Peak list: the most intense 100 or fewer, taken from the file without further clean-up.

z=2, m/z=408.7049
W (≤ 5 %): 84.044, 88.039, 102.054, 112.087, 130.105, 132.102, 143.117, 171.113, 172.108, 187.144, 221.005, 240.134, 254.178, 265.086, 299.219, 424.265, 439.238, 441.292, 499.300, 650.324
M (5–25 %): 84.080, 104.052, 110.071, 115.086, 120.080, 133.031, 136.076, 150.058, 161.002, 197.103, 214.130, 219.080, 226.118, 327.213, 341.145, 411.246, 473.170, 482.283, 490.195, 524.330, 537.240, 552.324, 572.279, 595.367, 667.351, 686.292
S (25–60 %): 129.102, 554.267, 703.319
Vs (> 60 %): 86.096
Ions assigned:
y1 +M 150.058
y2 +D 265.086
y4 +PQ 490.195
y6 +GR 703.319
b2 +LG 171.113
b3 +R 327.213
b4 +P 424.265
b5 +Q 552.324
b6 +D 667.351
y4-NH3 473.170
y6-NH3 686.292
b6-NH3 650.324
a2 143.117
a3 299.219
a5 524.330
internal GR 214.130
internal PQ 226.118
internal PQD 341.145
internal GRPQ 439.238
imm. Q-NH3 84.044
imm. L/I 86.096
imm. D 88.039
imm. M 104.052
imm. R-NH3 112.087
Candidate: LGRPQDM
P(correct): 90%
Monoisotopic mass: 815.3960 Da; Matched intensity: 57%; Bond coverage: 6 of 6; Precursor neutral mass: 815.395 Da; Order not fixed by the main ion series: none

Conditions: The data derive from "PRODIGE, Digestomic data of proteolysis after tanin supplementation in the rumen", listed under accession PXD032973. The sample comes from Medicago x varia. The study examines how tannin supplementation affects the fate of dietary alfalfa protein along the ruminant digestive tract, using a dynamic in vitro digester under controlled conditions. Peptides and proteins released during digestion were identified by high-resolution LC-MS/MS with label-free quantitation. No digest: the peptides were measured without adding a protease.